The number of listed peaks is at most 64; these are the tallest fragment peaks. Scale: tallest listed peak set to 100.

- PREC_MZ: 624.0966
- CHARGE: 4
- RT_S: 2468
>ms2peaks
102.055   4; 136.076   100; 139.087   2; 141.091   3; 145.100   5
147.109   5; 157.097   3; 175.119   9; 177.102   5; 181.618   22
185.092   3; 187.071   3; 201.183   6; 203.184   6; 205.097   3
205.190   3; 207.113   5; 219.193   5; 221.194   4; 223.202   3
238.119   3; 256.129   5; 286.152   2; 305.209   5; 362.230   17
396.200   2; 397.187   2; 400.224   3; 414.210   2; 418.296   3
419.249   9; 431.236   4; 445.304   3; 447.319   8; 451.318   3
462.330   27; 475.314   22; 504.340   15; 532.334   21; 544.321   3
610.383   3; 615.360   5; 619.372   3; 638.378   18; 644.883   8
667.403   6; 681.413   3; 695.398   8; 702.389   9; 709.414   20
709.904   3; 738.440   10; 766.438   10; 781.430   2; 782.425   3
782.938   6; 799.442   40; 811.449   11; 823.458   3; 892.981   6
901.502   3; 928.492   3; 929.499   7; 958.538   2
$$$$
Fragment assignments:
136.076  Y immonium
157.097  internal-PS-CO
175.119  y1
177.102  internal-GF-CO
185.092  internal-PS
205.097  internal-GF
238.119  internal-PSA-H2O
256.129  internal-PSA
286.152  y2-NH3
305.209  whole tag
362.230  b1
400.224  y7 2+
414.210  y3-NH3
431.236  y3
447.319  a2
475.314  b2
544.321  y4
610.383  a3
615.360  y5
619.372  internal-E[+57.0215]K[+304.2054]
638.378  b3
702.389  y6
709.414  b4
766.438  internal-FE[+57.0215]K[+304.2054]
781.430  y7-H2O
782.425  y7-NH3
782.938  y10 2+
799.442  y7
811.449  y11 2+
823.458  internal-GFE[+57.0215]K[+304.2054]
892.981  y12 2+
901.502  a6
928.492  y13 2+
929.499  b6
What it could be: {"[+304.2054]-GIYAYGFE[+57.0215]K[+304.2054]PSAIQQR": "likely"}

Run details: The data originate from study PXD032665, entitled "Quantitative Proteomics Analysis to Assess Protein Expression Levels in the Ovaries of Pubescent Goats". Sample: Capra hircus. Conditions of this sample: strain: Anhui white goat; material: ovary; itraq mix: prepubertal and pubertal ovaries. Enzyme used for proteolysis: trypsin. Instrument of acquisition: Q Exactive HF.